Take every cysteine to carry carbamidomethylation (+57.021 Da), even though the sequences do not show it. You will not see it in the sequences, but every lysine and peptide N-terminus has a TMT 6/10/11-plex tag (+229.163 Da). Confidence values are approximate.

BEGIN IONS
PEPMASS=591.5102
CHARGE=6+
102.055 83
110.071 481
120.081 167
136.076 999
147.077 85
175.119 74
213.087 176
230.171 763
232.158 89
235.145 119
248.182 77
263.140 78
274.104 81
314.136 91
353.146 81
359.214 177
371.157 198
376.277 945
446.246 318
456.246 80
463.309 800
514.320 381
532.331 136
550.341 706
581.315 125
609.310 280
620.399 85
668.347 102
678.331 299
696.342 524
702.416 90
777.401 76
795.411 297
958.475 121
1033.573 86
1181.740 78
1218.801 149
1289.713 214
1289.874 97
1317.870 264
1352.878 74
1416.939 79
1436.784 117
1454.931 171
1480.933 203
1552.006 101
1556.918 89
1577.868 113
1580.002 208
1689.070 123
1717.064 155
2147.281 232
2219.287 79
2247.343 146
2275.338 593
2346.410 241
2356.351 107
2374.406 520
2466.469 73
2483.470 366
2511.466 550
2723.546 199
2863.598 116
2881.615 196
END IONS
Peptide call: ESYSVYVYKVLKQVHPDTGISSK
Probability: 99%
Mods: only the fixed ones | Calculated mass: 3543.0160 Da | Bond coverage: 16 of 22 | Observed mass: 3543.018 Da | Residues the ladder does not order: V7-K9, V10-K12, P16-D17, T18-G19
Assignments: Y immonium (136.08), y1 (376.28), y2 (463.31), cleaved tag (230.17), y3 (550.34), b13 (2275.34), b15 (2511.47), b4 (696.34), b14 (2374.41), H immonium (110.07), a15 (2483.47), b2 (446.25), b4-H2O (678.33), b5 (795.41), b3 (609.31), a14 (2346.41), b12 (2147.28), b17 (2723.55), int. PDTG (371.16), b19 (2881.62), b1 (359.21), int. PD (213.09), a13 (2247.34), y3-H2O (532.33), a3 (581.32), b6 (958.48), int. VY-CO (235.15), b19-H2O (2863.60), b9 (1577.87), a4 (668.35), int. PDT (314.14), y2 2+ (232.16), y8 (1033.57), int. VYK (620.40), E immonium (102.06), int. DTG (274.10), int. VY (263.14), b5-H2O (777.40)

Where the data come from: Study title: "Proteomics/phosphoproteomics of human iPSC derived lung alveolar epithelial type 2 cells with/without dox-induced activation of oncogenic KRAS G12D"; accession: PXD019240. The sample analysed here came from Homo sapiens. Conditions of this sample: strain: iPSC line with NKX2-1 GFP and SFTPC tdTomato reporters; material: iPSC-derived alveolar epithelial type 2 cells; genotype: doxycycline-inducible KRAS G12D in AAVS1; extract: whole proteome; tmt mix: doxycycline vs vehicle. Peptides were produced with trypsin as the protease. The mass spectrometer was Q Exactive HF-X. These are deconvoluted peaks, so an ion of higher charge, the precursor included, can appear at its 1+ m/z.